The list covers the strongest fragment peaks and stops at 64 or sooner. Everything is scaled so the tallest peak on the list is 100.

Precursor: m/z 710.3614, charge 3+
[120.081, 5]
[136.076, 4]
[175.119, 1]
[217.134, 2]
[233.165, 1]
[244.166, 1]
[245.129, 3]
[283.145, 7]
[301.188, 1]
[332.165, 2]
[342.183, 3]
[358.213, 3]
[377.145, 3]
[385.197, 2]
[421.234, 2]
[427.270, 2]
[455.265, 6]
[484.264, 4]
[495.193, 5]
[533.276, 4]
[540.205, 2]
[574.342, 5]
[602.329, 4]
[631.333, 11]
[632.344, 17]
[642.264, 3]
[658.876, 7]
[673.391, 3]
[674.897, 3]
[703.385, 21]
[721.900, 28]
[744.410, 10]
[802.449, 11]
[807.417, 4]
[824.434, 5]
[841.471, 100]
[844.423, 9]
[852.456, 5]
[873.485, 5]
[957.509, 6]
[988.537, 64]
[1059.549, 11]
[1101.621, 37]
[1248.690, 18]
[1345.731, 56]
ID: YFDNFPPFLFPLFHTAR
Assignment confidence: almost certain, 99%
Mods: none; Precursor mass error: +2.5 ppm; Cleavages seen: 12 of 16; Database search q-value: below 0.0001; Source protein: Gpi16 subunit, GPI transamidase component protein (BN1205_069890, B9Q3G3); Location: 522-538
Peak identities: y7 841.471, y8 988.537, y11 1345.731, y9 1101.621, y12^2 721.900, y10 1248.690, y5 631.333, y6 744.410, a2 283.145, internal-PPFL 455.265, y14^2 852.456, immonium F 120.081, y7-NH3 824.434, immonium Y 136.076, y4 484.264, internal-FP 245.129, internal-FDN 377.145, internal-PFL 358.213, internal-FPP 342.183, y7^2 421.234, b4 540.205, internal-FP-CO 217.134, y1 175.119

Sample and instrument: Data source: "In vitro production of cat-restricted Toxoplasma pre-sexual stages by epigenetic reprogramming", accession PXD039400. Species in the dataset: Homo sapiens and Toxoplasma gondii RH. Conditions of this sample: strain: RH AP2XII-1 mAID / AP2XI-2 mAID; material: infected human foreskin fibroblast cells; genotype: AP2XII-1 and AP2XI-2 conditional double knockdown (auxin-inducible degron); treatment: indole-3-acetic acid (AP2 depletion); time: 48 h; medium: DMEM with 10% fetal bovine serum. Proteins were cut into peptides with trypsin. Measured on Q Exactive HF.